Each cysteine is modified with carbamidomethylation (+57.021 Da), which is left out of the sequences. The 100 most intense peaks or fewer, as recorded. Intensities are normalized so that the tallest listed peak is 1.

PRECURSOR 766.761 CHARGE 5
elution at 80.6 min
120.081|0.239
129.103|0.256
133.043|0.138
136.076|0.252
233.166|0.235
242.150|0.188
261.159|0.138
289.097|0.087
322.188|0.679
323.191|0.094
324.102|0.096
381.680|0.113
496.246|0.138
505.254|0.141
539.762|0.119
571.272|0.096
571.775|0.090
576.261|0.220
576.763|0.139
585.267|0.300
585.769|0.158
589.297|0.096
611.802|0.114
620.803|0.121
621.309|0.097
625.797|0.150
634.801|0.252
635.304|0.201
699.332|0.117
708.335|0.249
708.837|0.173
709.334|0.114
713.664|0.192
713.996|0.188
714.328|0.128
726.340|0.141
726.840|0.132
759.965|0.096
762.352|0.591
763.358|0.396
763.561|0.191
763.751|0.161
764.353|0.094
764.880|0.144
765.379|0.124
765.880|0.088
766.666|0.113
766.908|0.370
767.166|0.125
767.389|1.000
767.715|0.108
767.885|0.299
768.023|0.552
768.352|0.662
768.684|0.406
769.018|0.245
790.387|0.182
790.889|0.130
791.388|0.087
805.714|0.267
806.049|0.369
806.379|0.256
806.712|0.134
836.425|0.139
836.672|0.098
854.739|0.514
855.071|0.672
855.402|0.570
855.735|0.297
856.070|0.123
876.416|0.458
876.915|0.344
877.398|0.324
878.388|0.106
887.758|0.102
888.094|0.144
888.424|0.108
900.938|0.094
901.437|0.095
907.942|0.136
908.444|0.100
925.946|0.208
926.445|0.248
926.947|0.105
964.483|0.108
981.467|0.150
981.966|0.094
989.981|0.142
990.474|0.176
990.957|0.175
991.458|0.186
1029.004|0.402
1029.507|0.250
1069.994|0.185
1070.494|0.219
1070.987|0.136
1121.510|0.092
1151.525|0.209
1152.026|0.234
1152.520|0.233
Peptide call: EGLKHVTEDCVFIYCQVGDKPYWKDPNNDFR (prob. 0.99)
Mods: only the fixed ones | Bonds covered: 13 of 30 | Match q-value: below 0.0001 | Organism: Mus musculus | Neutral mass: 3828.769 Da
Explained peaks:
immonium F	120.081
immonium C(cam)	133.043
immonium Y	136.076
int(FI-28)	233.166
int(FI)	261.159
int(CQ)	289.097
y2	322.188
y2 13C	323.191
int(YC)	324.102
y6^2+	381.680
b9-18^2+	496.246
b9^2+	505.254
b10-18^2+	576.261
b10-18^2+ 13C	576.763
b10^2+	585.267
b10^2+ 13C	585.769
b11-18^2+	625.797
b11^2+	634.801
b11^2+ 13C	635.304
b12-18^2+	699.332
b12^2+	708.335
b12^2+ 13C	708.837
b12^2+ 13C2	709.334
y17^3+	713.664
y17^3+ 13C	713.996
y17^3+ 13C2	714.328
y11^2+	726.340
y11^2+ 13C	726.840
y6	762.352
y6 13C	763.358
b13^2+	764.880
b13^2+ 13C	765.379
b13^2+ 13C2	765.880
y12^2+	790.387
y12^2+ 13C	790.889
y12^2+ 13C2	791.388
y19^3+	805.714
y19^3+ 13C	806.049
y19^3+ 13C2	806.379
y19^3+ 13C3	806.712
y20^3+	854.739
y20^3+ 13C	855.071
y20^3+ 13C2	855.402
y20^3+ 13C3	855.735
y14^2+	876.416
y14^2+ 13C	876.915
y21^3+	887.758
y21^3+ 13C	888.094
y21^3+ 13C2	888.424
y15^2+	925.946
y15^2+ 13C	926.445
y15^2+ 13C2	926.947
y16^2+	989.981
y16^2+ 13C	990.474
y17^2+	1069.994
y17^2+ 13C	1070.494
y17^2+ 13C2	1070.987
y18^2+	1151.525
y18^2+ 13C	1152.026
y18^2+ 13C2	1152.520

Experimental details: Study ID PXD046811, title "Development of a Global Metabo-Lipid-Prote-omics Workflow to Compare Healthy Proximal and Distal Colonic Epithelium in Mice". The sample was obtained from Mus musculus. The sample: genotype: wild type; health: healthy. Protein digestion was performed with trypsin. Peptides were fragmented with HCD and the spectra were recorded on Q Exactive HF-X.